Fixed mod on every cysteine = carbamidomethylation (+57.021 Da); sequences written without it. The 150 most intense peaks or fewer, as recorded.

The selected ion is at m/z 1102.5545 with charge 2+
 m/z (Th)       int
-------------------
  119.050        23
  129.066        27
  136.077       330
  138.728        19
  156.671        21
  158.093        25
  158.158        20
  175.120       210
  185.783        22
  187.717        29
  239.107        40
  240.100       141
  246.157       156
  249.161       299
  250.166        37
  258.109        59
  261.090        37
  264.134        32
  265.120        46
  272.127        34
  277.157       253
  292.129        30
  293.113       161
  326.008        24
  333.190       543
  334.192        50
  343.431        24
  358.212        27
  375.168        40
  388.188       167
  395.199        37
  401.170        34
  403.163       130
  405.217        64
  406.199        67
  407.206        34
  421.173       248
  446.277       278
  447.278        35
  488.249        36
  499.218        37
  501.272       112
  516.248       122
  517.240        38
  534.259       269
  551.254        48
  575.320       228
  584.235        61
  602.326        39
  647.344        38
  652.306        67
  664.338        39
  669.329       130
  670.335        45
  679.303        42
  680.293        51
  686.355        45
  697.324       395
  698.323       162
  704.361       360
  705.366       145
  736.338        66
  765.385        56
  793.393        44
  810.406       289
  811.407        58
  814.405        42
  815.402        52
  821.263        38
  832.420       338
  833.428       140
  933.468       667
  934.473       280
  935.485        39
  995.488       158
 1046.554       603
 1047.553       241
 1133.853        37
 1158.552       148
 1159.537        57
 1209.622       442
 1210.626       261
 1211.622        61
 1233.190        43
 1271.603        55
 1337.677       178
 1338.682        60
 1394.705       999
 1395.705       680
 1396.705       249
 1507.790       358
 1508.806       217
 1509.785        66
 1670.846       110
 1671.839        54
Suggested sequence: LYEQYIGQYLTQEELSAR [0.99]
Formula: C99H150N24O33
Theoretical neutral mass: 2203.0797 Da
Precursor error: +6.7 ppm
Backbone bonds with an ion: 16 of 17
Protein's organism: Homo sapiens
Observed mass: 2203.094 Da
Ions assigned: {"175.120": "y1", "246.157": "y2", "333.190": "y3", "446.277": "y4", "575.320": "y5", "704.361": "y6", "832.420": "y7", "933.468": "y8", "1046.554": "y9", "1209.622": "y10", "1337.677": "y11", "1394.705": "y12", "1507.790": "y13", "1670.846": "y14", "277.157": "b2", "406.199": "b3", "534.259": "b4", "697.324": "b5", "810.406": "b6", "995.488": "b8", "1158.552": "b9", "158.093": "y1-NH3", "686.355": "y6-H2O", "814.405": "y7-H2O", "815.402": "y7-NH3", "388.188": "b3-H2O", "516.248": "b4-H2O", "680.293": "b5-NH3", "249.161": "a2", "669.329": "a5", "240.100": "EQ-H2O internal", "258.109": "EQ internal", "264.134": "QY-CO internal", "265.120": "YE-CO internal", "292.129": "QY internal", "293.113": "YE internal", "403.163": "YEQ-H2O internal", "405.217": "QYI internal", "421.173": "YEQ internal", "584.235": "YEQY internal", "136.077": "imm. Y", "250.166": "a2 13C", "334.192": "y3 13C", "407.206": "b3 13C", "447.278": "y4 13C", "670.335": "a5 13C", "698.323": "b5 13C", "705.366": "y6 13C", "811.407": "b6 13C", "833.428": "y7 13C", "934.473": "y8 13C", "1047.553": "y9 13C", "1210.626": "y10 13C", "1211.622": "y10 13C2", "1338.682": "y11 13C", "1395.705": "y12 13C", "1396.705": "y12 13C2", "1508.806": "y13 13C", "1671.839": "y14 13C"}

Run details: The biological material was derived from Homo sapiens. Fragmentation technique: HCD.